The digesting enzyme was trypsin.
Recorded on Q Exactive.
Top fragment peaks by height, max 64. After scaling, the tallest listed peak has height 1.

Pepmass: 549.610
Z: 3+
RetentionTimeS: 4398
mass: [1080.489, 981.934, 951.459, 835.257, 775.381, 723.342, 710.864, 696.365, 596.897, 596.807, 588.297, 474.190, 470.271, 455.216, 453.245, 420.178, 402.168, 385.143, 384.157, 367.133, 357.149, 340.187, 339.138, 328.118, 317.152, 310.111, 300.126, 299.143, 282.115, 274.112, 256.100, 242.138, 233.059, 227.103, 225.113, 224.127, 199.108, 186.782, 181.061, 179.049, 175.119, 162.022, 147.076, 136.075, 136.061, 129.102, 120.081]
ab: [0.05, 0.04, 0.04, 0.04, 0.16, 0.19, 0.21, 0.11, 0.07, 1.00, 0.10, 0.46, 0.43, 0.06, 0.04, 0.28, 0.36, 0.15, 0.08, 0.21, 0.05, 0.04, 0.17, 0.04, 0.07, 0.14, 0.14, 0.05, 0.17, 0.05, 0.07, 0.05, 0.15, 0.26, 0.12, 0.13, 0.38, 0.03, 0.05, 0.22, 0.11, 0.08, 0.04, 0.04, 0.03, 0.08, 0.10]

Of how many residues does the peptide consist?
14 residues.

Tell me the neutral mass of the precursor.
Evaluating 3 × (m/z − 1.00728) gives 1645.808 Da.

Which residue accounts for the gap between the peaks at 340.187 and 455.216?
Spacing 115.029 -> aspartate (D), residue mass 115.027.

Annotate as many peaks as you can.
175.119 → y(1) +R
470.271 → y(4) +PPT
696.365 → y(6) +PE
596.807 → y(10)^2
710.864 → y(12)^2 +LD
775.381 → y(13)^2 +E
227.103 → b(2) +PE
340.187 → b(3) +L
455.216 → b(4) +D
951.459 → b(8)
453.245 → y(4)-17
588.297 → y(10)-17^2
199.108 → a(2)
723.342 → int. PNREPE

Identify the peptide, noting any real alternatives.
PELDPNREPEPPTR [very strong]

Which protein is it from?
Telomere and ribosome associated protein Stm1, putative (AFUA_3G10920, Q4WXW4, Aspergillus fumigatus), residues 44 to 57.

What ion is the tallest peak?
At m/z 596.807 the ion is y(10)^2, which denotes the last 10 residues (PNREPEPPTR), charge 2+.

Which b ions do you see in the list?
b2, b3, b4 and b8.

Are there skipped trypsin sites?
1 left uncut: after R7.